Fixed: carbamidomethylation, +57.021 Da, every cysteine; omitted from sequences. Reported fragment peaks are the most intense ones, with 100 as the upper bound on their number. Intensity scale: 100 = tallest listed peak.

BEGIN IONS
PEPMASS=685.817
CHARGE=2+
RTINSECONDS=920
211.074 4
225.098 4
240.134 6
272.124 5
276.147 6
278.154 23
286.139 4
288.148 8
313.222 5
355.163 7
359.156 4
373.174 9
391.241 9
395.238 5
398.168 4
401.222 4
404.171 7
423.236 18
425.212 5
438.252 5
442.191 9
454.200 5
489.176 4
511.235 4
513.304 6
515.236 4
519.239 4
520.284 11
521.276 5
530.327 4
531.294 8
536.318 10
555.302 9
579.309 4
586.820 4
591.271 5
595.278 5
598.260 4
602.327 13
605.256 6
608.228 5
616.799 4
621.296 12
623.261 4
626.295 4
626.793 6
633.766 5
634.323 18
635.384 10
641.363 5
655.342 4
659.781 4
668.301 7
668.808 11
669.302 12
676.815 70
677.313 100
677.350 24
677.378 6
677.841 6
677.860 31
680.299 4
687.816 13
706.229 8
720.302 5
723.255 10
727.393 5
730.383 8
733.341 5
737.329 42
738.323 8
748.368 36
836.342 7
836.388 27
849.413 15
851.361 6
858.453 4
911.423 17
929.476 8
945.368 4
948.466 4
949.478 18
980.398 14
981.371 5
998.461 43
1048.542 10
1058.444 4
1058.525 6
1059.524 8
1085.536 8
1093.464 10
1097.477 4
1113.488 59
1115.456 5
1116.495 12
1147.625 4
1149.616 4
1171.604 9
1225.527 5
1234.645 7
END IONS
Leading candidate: EKDSYNNEIMK, 0.99
PTMs: none
Molecular formula: C57H91N15O22S
Intensity explained: 43%
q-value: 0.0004
Measured neutral mass: 1369.619 Da
Labelled peaks: y2 = 278.15, y3 = 391.24, y4 = 520.28, y5 = 634.32, y6 = 748.37, y7 = 911.42, y8 = 998.46, y9 = 1113.49, y10(2+) = 621.30, b3 = 373.17, b5 = 623.26, b7 = 851.36, b8 = 980.40, b9 = 1093.46, b2-18 = 240.13, b3-18 = 355.16, b4-18 = 442.19, b5-18 = 605.26, precursor-18(2+) = 676.82, precursor-17(2+) = 677.31
Probable co-eluting peptide: HSVVLVGCTQSGK [z=2] - b2 = 225.10, b4 = 423.24, b5 = 536.32, b6 = 635.38, y6 = 680.30, y7 = 737.33, y9 = 949.48, y10 = 1048.54, y12 = 1234.65

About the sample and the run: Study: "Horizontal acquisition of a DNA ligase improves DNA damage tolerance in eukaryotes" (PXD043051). Origin (species): Adineta vaga. Conditions of this sample: material: whole animal soluble protein extract. The sample was digested using trypsin. Note that the instrument was timsTOF Pro.